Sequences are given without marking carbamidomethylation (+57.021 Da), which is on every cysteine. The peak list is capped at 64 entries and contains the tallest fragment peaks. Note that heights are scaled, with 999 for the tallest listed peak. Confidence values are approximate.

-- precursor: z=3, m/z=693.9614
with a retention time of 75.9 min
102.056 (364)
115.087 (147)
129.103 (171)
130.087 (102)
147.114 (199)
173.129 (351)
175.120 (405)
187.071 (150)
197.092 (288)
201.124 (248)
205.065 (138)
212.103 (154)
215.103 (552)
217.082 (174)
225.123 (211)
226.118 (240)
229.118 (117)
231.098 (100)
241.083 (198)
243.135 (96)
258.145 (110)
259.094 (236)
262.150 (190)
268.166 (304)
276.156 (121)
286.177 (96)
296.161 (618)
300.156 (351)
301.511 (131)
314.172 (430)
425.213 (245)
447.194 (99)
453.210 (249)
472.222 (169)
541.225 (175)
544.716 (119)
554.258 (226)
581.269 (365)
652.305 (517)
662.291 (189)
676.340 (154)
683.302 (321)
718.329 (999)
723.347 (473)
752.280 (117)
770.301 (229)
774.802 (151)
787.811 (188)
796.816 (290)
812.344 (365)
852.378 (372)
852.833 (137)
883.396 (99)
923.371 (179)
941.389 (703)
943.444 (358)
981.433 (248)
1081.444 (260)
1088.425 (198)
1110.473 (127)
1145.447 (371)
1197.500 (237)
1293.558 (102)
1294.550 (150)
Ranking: {"EEGEGGPGGISEEEAAQYDR": 0.99}
Mods: none; Chemical formula: C84H126N24O38; Calculated mass: 2078.8665 Da; Bonds covered: 11 of 19; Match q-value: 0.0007; Protein: SUMO-activating enzyme subunit 1 (CCDC9, A0A8V0Y3F7); Protein positions: 5-24; Taxon: Gallus gallus; Residues whose order the peaks leave open: G3-G9, Y18-D19
Assignments: 102.056: a1, 175.120: y1, 212.103: GGP internal, 231.098: a2, 241.083: b2-H2O, 258.145: GIS internal, 259.094: b2, 453.210: y3, 581.269: y4, 652.305: y5, 723.347: y6, 752.280: b9-H2O, 770.301: b9, 852.378: y7, 883.396: b10, 981.433: y8, 1081.444: b12-H2O, 1110.473: y9, 1197.500: y10, 1293.558: y11-NH3, 1294.550: y11-NH3 13C

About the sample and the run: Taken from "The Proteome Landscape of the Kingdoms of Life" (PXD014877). Digestion: trypsin. Precursors were fragmented using HCD; instrument: Q Exactive.